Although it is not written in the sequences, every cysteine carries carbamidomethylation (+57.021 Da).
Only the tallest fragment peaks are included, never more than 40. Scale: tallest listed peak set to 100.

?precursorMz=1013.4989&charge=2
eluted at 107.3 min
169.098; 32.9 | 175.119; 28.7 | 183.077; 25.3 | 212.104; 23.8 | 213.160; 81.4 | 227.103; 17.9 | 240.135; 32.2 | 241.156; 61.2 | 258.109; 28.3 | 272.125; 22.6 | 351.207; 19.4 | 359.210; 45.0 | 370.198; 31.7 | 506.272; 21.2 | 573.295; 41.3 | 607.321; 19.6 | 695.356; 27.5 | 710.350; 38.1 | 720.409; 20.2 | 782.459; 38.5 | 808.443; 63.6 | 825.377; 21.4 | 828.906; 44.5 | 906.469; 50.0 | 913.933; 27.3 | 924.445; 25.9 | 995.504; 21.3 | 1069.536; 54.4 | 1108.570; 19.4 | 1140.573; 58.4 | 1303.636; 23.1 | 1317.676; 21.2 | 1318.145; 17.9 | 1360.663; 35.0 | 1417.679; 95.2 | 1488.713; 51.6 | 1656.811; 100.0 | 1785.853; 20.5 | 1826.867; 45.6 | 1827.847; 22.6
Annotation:
internal PA	169.098
y1	175.119
a2	213.160
internal EP	227.103
internal PAA	240.135
b2	241.156
y3	359.210
b3	370.198
y4	506.272
y5	607.321
y6	720.409
y16 2+	828.906
y8	906.469
y9	1069.536
y10	1140.573
y11	1303.636
y12	1360.663
y13	1417.679
y14	1488.713
y16	1656.811
y17	1785.853
Best candidate: [+42.0106]-VVEPAAGGYAYGELTFPSR, medium, 75%; or none of these, very low, 25%

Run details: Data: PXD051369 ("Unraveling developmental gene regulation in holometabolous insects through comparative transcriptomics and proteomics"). Material from Bombyx mori was analysed. The sample: material: whole animal; time: pupa, day 3 post-pupation; stage: pupa. Digestion was done with trypsin. Mass spectrometer: Orbitrap Exploris 480. Fragmentation method: HCD.